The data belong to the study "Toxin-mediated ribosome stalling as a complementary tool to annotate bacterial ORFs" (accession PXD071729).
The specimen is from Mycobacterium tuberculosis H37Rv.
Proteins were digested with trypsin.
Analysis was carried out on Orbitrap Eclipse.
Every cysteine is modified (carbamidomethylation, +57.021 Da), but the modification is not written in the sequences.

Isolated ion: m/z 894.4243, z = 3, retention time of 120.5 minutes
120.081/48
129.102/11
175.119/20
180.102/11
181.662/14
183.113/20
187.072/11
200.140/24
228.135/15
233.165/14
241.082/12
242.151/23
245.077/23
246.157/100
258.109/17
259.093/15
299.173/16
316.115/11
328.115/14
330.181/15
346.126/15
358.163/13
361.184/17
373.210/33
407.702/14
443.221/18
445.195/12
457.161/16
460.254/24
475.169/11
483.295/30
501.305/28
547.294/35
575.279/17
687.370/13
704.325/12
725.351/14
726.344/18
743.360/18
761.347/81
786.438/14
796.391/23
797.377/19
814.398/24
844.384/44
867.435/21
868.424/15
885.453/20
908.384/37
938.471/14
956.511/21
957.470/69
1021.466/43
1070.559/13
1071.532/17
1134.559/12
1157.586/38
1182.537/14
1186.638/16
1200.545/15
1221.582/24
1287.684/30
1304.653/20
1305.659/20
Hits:
  QVTLDDAAAADELFSILM[Oxidation]GEDVDAR	0.99
Modifications: oxidation on M18
Chemical formula: C113H181N29O44S
Calculated mass: 2680.2538 Da
Matched intensity: 64%
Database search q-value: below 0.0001
Protein match: DNA gyrase subunit B (gyrB, P9WG45)
Position in protein: 635-659
Taxon: Mycobacterium tuberculosis
Observed mass: 2680.251 Da
Order not shown by the fragments: Q1-V2, T3-A7, A9-E12, L13-F14
Fragment ions: 175.119 = y1; 246.157 = y2; 361.184 = y3; 460.254 = y4; 575.279 = y5; 704.325 = y6; 761.347 = y7; 908.384 = y8; 1021.466 = y9; 1134.559 = y10; 1221.582 = y11; 228.135 = b2; 743.360 = b7; 814.398 = b8; 1200.545 = b12; 443.221 = y4-NH3; 844.384 = y8-CH4SO; 957.470 = y9-CH4SO; 1157.586 = y11-CH4SO; 1304.653 = y12-CH4SO; 725.351 = b7-H2O; 796.391 = b8-H2O; 797.377 = b8-NH3; 867.435 = b9-H2O; 938.471 = b10-H2O; 1182.537 = b12-H2O; 200.140 = a2; 187.072 = int DA; 245.077 = int DE; 258.109 = int DAA; 316.115 = int ADE; 358.163 = int DEL; 445.195 = int TLDD; 120.081 = Imm-F; 1305.659 = y12-CH4SO iso1